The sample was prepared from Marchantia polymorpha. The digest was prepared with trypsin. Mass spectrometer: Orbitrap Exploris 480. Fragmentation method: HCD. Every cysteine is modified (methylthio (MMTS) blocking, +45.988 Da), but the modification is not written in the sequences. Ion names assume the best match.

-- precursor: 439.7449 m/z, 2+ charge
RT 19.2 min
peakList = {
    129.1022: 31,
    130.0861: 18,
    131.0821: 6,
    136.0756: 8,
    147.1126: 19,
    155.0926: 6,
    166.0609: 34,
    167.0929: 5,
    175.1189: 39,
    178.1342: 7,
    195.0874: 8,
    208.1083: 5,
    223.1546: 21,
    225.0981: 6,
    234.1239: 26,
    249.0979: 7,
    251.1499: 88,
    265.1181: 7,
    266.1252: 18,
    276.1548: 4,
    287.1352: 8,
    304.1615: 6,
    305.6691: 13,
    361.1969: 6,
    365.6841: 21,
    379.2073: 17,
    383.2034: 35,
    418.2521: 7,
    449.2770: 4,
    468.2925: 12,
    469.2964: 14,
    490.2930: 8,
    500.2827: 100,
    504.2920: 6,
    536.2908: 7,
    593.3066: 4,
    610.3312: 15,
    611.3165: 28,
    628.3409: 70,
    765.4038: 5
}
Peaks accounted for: 175.1189 = y1 +R | 304.1615 = y2 +E | 500.2827 = y4 +PV | 628.3409 = y5 +Q | 765.4038 = y6 +H | 383.2034 = y6²⁺ | 251.1499 = b2 +LH | 379.2073 = b3 +Q | 287.1352 = y2-NH3 | 610.3312 = y5-H2O | 611.3165 = y5-NH3 | 305.6691 = y5-H2O²⁺ | 361.1969 = b3-H2O | 223.1546 = a2 | 266.1252 = internal-HQ
Putative peptide: LHQPVER, probability 0.99
Modified residues: none | Cleavages seen: 5 of 6 | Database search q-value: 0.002 | Source protein: Uncharacterized protein (AXG93_2381s1380, A0A176VQ56) | Residues: 414-420 | Observed mass: 877.475 Da | Cleavage: one end was not made by the enzyme | Stretches of unproven order: P4-V5